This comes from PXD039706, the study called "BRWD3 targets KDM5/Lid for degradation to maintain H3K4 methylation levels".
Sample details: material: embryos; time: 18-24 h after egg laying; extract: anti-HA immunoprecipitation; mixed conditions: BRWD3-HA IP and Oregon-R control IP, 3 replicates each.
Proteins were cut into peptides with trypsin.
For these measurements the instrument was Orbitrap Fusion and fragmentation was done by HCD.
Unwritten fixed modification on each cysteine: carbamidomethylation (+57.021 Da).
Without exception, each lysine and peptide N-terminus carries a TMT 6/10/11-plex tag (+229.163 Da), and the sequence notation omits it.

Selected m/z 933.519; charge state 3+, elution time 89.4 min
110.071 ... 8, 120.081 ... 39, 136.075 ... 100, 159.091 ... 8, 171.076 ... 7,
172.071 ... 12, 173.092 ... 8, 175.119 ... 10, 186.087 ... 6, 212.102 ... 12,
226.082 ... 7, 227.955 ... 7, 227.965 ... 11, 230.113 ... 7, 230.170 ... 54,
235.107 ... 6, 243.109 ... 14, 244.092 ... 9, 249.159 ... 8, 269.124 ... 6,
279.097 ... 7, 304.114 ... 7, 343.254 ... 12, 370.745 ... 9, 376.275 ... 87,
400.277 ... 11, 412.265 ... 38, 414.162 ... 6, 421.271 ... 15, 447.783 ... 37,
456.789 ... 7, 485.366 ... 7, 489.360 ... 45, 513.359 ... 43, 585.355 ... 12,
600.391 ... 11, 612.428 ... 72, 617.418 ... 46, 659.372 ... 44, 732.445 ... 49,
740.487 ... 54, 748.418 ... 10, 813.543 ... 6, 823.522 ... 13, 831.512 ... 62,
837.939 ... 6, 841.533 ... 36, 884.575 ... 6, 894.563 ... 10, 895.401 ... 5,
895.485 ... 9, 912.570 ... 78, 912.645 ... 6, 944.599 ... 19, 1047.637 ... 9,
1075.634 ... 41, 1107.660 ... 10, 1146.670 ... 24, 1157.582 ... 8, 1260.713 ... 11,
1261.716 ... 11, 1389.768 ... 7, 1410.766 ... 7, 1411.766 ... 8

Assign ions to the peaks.
y1 +K 376.275, y2 +L 489.360, y3 +Q 617.418, y4 +D 732.445, y5 +V 831.512, y6 +I 944.599, y7 +Y 1107.660, y10 +STD 1410.766, b1 +L 343.254, b2 +G 400.277, b3 +L 513.359, b4 +V 612.428, b5 +Q 740.487, b6 +T 841.533, b7 +A 912.570, b8 +Y 1075.634, b9 +A 1146.670, b10 +N 1260.713, y3-NH3 600.391, b6-H2O 823.522, b7-H2O 894.563, a3 485.366, a6 813.543, a7 884.575, a8 1047.637, internal-NG 172.071, internal-TA 173.092, internal-AN 186.087, internal-QT-H2O 212.102, internal-QT 230.113, internal-AY 235.107, internal-ANG 243.109, internal-DQ 244.092, internal-DY 279.097, internal-STD 304.114, Y immonium 136.075, intact tag 230.170, b10 iso1 1261.716, y10 iso1 1411.766

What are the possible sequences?
LGLVQTAYANGASTDYIVDQLK
Reliability: 99%

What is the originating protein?
Phosphoacetylglucosamine mutase (nst, Q9VTZ4), residues 329 to 350.

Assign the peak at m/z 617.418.
At m/z 617.418: y3, corresponding to the last 3 residues (QLK), charge 1+.